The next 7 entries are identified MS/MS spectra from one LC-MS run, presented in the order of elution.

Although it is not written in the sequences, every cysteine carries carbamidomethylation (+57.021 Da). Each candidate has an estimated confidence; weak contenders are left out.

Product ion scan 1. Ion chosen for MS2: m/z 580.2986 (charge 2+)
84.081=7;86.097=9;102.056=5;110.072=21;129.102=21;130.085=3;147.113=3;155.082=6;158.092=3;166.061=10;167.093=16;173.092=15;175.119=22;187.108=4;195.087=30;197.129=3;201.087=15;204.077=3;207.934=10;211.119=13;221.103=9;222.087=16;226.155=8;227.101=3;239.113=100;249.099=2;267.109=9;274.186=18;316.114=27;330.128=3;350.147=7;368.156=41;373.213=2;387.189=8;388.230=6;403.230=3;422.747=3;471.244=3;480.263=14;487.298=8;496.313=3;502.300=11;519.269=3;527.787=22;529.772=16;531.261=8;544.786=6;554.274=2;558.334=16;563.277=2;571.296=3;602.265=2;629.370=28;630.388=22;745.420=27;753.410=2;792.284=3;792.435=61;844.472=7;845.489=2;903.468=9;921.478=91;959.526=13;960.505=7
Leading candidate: THEYAAVAAAR
Est. probability: 99%
Other possibilities: none found
Matched intensity: 54% | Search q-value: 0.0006 | Source protein: Nicotinate phosphoribosyltransferase (RAM_39655, A0A9R0P4V8) | Protein's organism: Amycolatopsis mediterranei | Stretches of unproven order: none
Fragment assignments:
84.081=7 [?];86.097=9 [?];102.056=5 [imm(E)];110.072=21 [imm(H)];129.102=21 [?];130.085=3 [?];147.113=3 [?];155.082=6 [?];158.092=3 [y1-NH3+];166.061=10 [?];167.093=16 [?];173.092=15 [?];175.119=22 [y1+];187.108=4 [?];195.087=30 [?];197.129=3 [?];201.087=15 [?];204.077=3 [?];207.934=10 [?];211.119=13 [a2+];221.103=9 [b2-H2O+];222.087=16 [?];226.155=8 [?];227.101=3 [?];239.113=100 [b2+];249.099=2 [internal HE-H2O];267.109=9 [internal HE];274.186=18 [?];316.114=27 [?];330.128=3 [?];350.147=7 [b3-H2O+];368.156=41 [b3+];373.213=2 [?];387.189=8 [?];388.230=6 [y4+];403.230=3 [?];422.747=3 [?];471.244=3 [?];480.263=14 [?];487.298=8 [y5+];496.313=3 [?];502.300=11 [?];519.269=3 [?];527.787=22 [?];529.772=16 [y10++];531.261=8 [?];544.786=6 [?];554.274=2 [?];558.334=16 [y6+];563.277=2 [?];571.296=3 [prec-H2O++];602.265=2 [?];629.370=28 [y7+];630.388=22 [?];745.420=27 [?];753.410=2 [?];792.284=3 [?];792.435=61 [y8+];844.472=7 [?];845.489=2 [?];903.468=9 [y9-H2O+];921.478=91 [y9+];959.526=13 [?];960.505=7 [?]
Apparently also in the isolation window: AEDVDKVEVR/2 at m/z 580.30, with 201.087: b2+, 274.186: y2+, 316.114: b3+, 403.230: y3+, 502.300: y4+, 630.388: y5+, 745.420: y6+

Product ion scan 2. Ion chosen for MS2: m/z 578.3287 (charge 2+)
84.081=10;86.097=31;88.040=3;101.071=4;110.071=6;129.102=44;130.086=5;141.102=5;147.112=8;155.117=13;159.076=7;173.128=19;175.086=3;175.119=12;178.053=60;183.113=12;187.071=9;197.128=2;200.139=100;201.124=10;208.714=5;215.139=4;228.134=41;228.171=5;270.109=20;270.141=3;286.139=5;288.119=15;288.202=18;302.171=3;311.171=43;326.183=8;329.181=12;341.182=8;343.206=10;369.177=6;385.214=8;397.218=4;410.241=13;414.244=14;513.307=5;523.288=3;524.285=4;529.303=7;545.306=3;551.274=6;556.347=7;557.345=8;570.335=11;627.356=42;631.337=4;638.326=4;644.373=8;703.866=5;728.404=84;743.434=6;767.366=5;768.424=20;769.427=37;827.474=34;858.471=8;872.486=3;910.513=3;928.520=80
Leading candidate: NITVTGGVAPAR
Est. probability: 99%
Other possibilities: none found
Matched intensity: 60% | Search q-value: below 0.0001 | Stretches of unproven order: N1-I2, G7-V8, P10-A11
Fragment assignments:
84.081=10 [?];86.097=31 [imm(L/I)];88.040=3 [?];101.071=4 [?];110.071=6 [?];129.102=44 [?];130.086=5 [?];141.102=5 [?];147.112=8 [?];155.117=13 [?];159.076=7 [internal TG];173.128=19 [internal TV-CO];175.086=3 [?];175.119=12 [y1+];178.053=60 [?];183.113=12 [internal TV-H2O];187.071=9 [?];197.128=2 [internal IT-H2O];200.139=100 [a2+];201.124=10 [internal TV];208.714=5 [?];215.139=4 [internal IT];228.134=41 [b2+];228.171=5 [?];270.109=20 [?];270.141=3 [?];286.139=5 [?];288.119=15 [?];288.202=18 [?];302.171=3 [internal TVT];311.171=43 [b3-H2O+];326.183=8 [y3-NH3+];329.181=12 [b3+];341.182=8 [?];343.206=10 [y3+];369.177=6 [?];385.214=8 [?];397.218=4 [y4-NH3+];410.241=13 [b4-H2O+];414.244=14 [y4+];513.307=5 [?];523.288=3 [?];524.285=4 [?];529.303=7 [b5+];545.306=3 [?];551.274=6 [?];556.347=7 [?];557.345=8 [?];570.335=11 [y6+];627.356=42 [y7+];631.337=4 [?];638.326=4 [?];644.373=8 [?];703.866=5 [?];728.404=84 [y8+];743.434=6 [?];767.366=5 [?];768.424=20 [?];769.427=37 [?];827.474=34 [y9+];858.471=8 [?];872.486=3 [?];910.513=3 [?];928.520=80 [y10+]

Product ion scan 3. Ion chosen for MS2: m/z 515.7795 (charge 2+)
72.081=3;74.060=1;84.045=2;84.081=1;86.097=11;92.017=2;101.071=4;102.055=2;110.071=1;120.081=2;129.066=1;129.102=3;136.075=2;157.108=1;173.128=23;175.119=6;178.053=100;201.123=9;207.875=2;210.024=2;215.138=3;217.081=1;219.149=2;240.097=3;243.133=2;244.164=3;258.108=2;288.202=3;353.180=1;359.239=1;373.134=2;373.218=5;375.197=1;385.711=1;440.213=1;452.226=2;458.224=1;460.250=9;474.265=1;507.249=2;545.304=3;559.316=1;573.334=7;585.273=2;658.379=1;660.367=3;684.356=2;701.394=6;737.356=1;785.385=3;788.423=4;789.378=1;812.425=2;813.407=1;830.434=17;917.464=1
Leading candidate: IEQTEAALR
Est. probability: 90%
Other possibilities: none found
Matched intensity: 17% | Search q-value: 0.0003 | Source protein: PA containing protein (RAM_04395, A0A9R0U696) | Protein's organism: Amycolatopsis mediterranei | Stretches of unproven order: E5-A6
Fragment assignments:
72.081=3 [?];74.060=1 [imm(T)];84.045=2 [imm(E-H2O)];84.081=1 [?];86.097=11 [imm(L/I)];92.017=2 [?];101.071=4 [imm(Q)];102.055=2 [imm(E)];110.071=1 [?];120.081=2 [?];129.066=1 [?];129.102=3 [?];136.075=2 [?];157.108=1 [y1-H2O+];173.128=23 [?];175.119=6 [y1+];178.053=100 [?];201.123=9 [?];207.875=2 [?];210.024=2 [?];215.138=3 [a2+];217.081=1 [?];219.149=2 [?];240.097=3 [?];243.133=2 [b2+];244.164=3 [?];258.108=2 [?];288.202=3 [y2+];353.180=1 [b3-H2O+];359.239=1 [y3+];373.134=2 [?];373.218=5 [?];375.197=1 [?];385.711=1 [y7-H2O++];440.213=1 [?];452.226=2 [?];458.224=1 [?];460.250=9 [?];474.265=1 [?];507.249=2 [?];545.304=3 [?];559.316=1 [y5+];573.334=7 [?];585.273=2 [?];658.379=1 [?];660.367=3 [y6+];684.356=2 [?];701.394=6 [?];737.356=1 [?];785.385=3 [?];788.423=4 [y7+];789.378=1 [?];812.425=2 [?];813.407=1 [?];830.434=17 [?];917.464=1 [y8+]
Apparently also in the isolation window: DEQIAVAER/2 at m/z 515.76, with 373.134: b3+, 375.197: y3+, 474.265: y4+, 545.304: y5+

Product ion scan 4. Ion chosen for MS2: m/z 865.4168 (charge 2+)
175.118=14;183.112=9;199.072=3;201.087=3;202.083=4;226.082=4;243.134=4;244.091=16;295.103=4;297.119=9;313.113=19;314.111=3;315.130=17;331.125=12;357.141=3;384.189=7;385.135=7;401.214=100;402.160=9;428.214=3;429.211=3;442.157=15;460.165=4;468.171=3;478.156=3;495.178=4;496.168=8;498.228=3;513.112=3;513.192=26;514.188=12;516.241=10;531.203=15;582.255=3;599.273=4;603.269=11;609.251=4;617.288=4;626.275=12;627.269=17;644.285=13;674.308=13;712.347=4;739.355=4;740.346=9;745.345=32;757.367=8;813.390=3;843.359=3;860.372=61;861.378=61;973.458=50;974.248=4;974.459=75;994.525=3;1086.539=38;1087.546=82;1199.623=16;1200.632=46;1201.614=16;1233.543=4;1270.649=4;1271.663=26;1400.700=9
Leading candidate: ESNEALLIDAASDPER
Est. probability: 98%
Other possibilities: none found
Matched intensity: 65% | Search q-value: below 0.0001 | Source protein: Beta-lactamase class B (RAM_31190, A0A9R0UBG7) | Protein's organism: Amycolatopsis mediterranei | Stretches of unproven order: E1-N3, P14-E15
Fragment assignments:
175.118=14 [y1+];183.112=9 [?];199.072=3 [b2-H2O+];201.087=3 [internal EA];202.083=4 [internal SN];226.082=4 [internal NE-H2O];243.134=4 [?];244.091=16 [internal NE];295.103=4 [?];297.119=9 [internal NEA-H2O];313.113=19 [b3-H2O+];314.111=3 [?];315.130=17 [internal NEA];331.125=12 [b3+];357.141=3 [?];384.189=7 [y3-NH3+];385.135=7 [?];401.214=100 [y3+];402.160=9 [internal SNEA];428.214=3 [internal NEAL];429.211=3 [?];442.157=15 [b4-H2O+];460.165=4 [b4+];468.171=3 [?];478.156=3 [?];495.178=4 [?];496.168=8 [?];498.228=3 [y4-H2O+];513.112=3 [?];513.192=26 [b5-H2O+];514.188=12 [?];516.241=10 [y4+];531.203=15 [b5+];582.255=3 [?];599.273=4 [?];603.269=11 [y5+];609.251=4 [?];617.288=4 [?];626.275=12 [b6-H2O+];627.269=17 [b6-NH3+];644.285=13 [b6+];674.308=13 [y6+];712.347=4 [?];739.355=4 [b7-H2O+];740.346=9 [b7-NH3+];745.345=32 [y7+];757.367=8 [b7+];813.390=3 [?];843.359=3 [?];860.372=61 [y8+];861.378=61 [y8+ isotope];973.458=50 [y9+];974.248=4 [?];974.459=75 [?];994.525=3 [?];1086.539=38 [y10+];1087.546=82 [?];1199.623=16 [y11+];1200.632=46 [?];1201.614=16 [?];1233.543=4 [?];1270.649=4 [y12+];1271.663=26 [?];1400.700=9 [?]

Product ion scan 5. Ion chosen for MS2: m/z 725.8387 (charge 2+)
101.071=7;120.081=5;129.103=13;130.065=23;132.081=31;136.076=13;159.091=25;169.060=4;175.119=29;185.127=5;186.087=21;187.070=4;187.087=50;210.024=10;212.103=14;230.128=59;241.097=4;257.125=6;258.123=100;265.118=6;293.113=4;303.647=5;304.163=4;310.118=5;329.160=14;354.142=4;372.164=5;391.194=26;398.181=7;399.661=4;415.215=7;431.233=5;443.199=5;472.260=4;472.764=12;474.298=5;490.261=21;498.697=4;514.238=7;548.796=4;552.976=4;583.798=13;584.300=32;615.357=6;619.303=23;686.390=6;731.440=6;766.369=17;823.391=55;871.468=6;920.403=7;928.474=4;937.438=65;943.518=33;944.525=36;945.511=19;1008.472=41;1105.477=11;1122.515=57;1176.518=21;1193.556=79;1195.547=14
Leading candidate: AWANANGFEVSER
Est. probability: 99%
Other possibilities: none found
Matched intensity: 62% | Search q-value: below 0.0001 | Source protein: Lysyl tRNA synthetase-like protein (RAM_15770, A0A9R0NVX0) | Protein's organism: Amycolatopsis mediterranei | Stretches of unproven order: A1-W2
Fragment assignments:
101.071=7 [?];120.081=5 [imm(F)];129.103=13 [?];130.065=23 [?];132.081=31 [?];136.076=13 [?];159.091=25 [imm(W)];169.060=4 [?];175.119=29 [y1+];185.127=5 [?];186.087=21 [internal AN];187.070=4 [?];187.087=50 [?];210.024=10 [?];212.103=14 [?];230.128=59 [a2+];241.097=4 [?];257.125=6 [internal ANA];258.123=100 [b2+];265.118=6 [?];293.113=4 [?];303.647=5 [?];304.163=4 [y2+];310.118=5 [?];329.160=14 [b3+];354.142=4 [?];372.164=5 [internal WAN];391.194=26 [y3+];398.181=7 [?];399.661=4 [?];415.215=7 [?];431.233=5 [?];443.199=5 [b4+];472.260=4 [?];472.764=12 [?];474.298=5 [?];490.261=21 [y4+];498.697=4 [?];514.238=7 [b5+];548.796=4 [?];552.976=4 [?];583.798=13 [?];584.300=32 [?];615.357=6 [?];619.303=23 [y5+];686.390=6 [?];731.440=6 [?];766.369=17 [y6+];823.391=55 [y7+];871.468=6 [?];920.403=7 [y8-NH3+];928.474=4 [?];937.438=65 [y8+];943.518=33 [?];944.525=36 [?];945.511=19 [?];1008.472=41 [y9+];1105.477=11 [y10-NH3+];1122.515=57 [y10+];1176.518=21 [y11-NH3+];1193.556=79 [y11+];1195.547=14 [?]

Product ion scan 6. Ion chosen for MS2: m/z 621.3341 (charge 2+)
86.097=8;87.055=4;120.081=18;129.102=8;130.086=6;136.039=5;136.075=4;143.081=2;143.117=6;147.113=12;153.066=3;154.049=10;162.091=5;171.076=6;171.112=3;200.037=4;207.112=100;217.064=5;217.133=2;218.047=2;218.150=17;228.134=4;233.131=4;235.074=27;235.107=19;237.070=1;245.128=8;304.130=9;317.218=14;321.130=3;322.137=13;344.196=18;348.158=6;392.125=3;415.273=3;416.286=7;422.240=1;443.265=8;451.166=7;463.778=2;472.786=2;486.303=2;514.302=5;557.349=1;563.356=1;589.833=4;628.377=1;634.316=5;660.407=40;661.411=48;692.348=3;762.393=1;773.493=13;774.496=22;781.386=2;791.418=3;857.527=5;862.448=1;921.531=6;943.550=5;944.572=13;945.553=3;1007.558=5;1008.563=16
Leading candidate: SFSM(ox)LPFVVAK
Est. probability: 99%
Other possibilities: none found
Matched intensity: 65% | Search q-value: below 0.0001 | Source protein: Small ribosomal subunit protein uS4 (rpsD, A0A9R0NRC1) | Protein's organism: Amycolatopsis mediterranei | Stretches of unproven order: S1-F2
Fragment assignments:
86.097=8 [imm(L/I)];87.055=4 [?];120.081=18 [imm(F)];129.102=8 [y1-H2O+];130.086=6 [y1-NH3+];136.039=5 [?];136.075=4 [?];143.081=2 [?];143.117=6 [internal VA-CO];147.113=12 [y1+];153.066=3 [?];154.049=10 [?];162.091=5 [?];171.076=6 [?];171.112=3 [internal VA];200.037=4 [?];207.112=100 [a2+];217.064=5 [internal SM(ox)-H2O];217.133=2 [internal PF-CO];218.047=2 [?];218.150=17 [y2+];228.134=4 [?];233.131=4 [?];235.074=27 [internal SM(ox)];235.107=19 [b2+];237.070=1 [?];245.128=8 [internal PF];304.130=9 [b3-H2O+];317.218=14 [y3+];321.130=3 [?];322.137=13 [b3+];344.196=18 [internal PFV];348.158=6 [internal SM(ox)L];392.125=3 [?];415.273=3 [?];416.286=7 [y4+];422.240=1 [?];443.265=8 [internal PFVV];451.166=7 [b4-H2O+];463.778=2 [?];472.786=2 [?];486.303=2 [?];514.302=5 [internal PFVVA];557.349=1 [?];563.356=1 [y5+];589.833=4 [?];628.377=1 [?];634.316=5 [?];660.407=40 [y6+];661.411=48 [?];692.348=3 [?];762.393=1 [?];773.493=13 [y7+];774.496=22 [?];781.386=2 [?];791.418=3 [?];857.527=5 [?];862.448=1 [?];921.531=6 [?];943.550=5 [?];944.572=13 [?];945.553=3 [?];1007.558=5 [y9+];1008.563=16 [?]

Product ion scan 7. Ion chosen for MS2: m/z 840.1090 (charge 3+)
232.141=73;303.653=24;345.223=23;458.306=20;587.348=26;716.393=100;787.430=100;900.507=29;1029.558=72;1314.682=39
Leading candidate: AATSGLSFGTPTIGEVELAEEIIGR
Est. probability: 90%
Other possibilities: none found
Matched intensity: 95% | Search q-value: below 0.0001 | Source protein: Glutamate-1-semialdehyde 2,1-aminomutase (hemL, A0A9R0U5X9) | Protein's organism: Amycolatopsis mediterranei | Stretches of unproven order: A1-I13, G14-V16, G24-R25
Fragment assignments:
232.141=73 [y2+];303.653=24 [?];345.223=23 [y3+];458.306=20 [y4+];587.348=26 [y5+];716.393=100 [y6+];787.430=100 [y7+];900.507=29 [y8+];1029.558=72 [y9+];1314.682=39 [y12+]

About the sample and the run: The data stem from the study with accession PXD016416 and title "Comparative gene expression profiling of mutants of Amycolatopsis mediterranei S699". Sample from Amycolatopsis mediterranei S699. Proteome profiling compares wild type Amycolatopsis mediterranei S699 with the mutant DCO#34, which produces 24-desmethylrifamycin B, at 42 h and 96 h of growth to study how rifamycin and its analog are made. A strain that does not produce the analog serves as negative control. Sample conditions: material: cells. The digesting enzyme was trypsin. Instrument used: Q Exactive.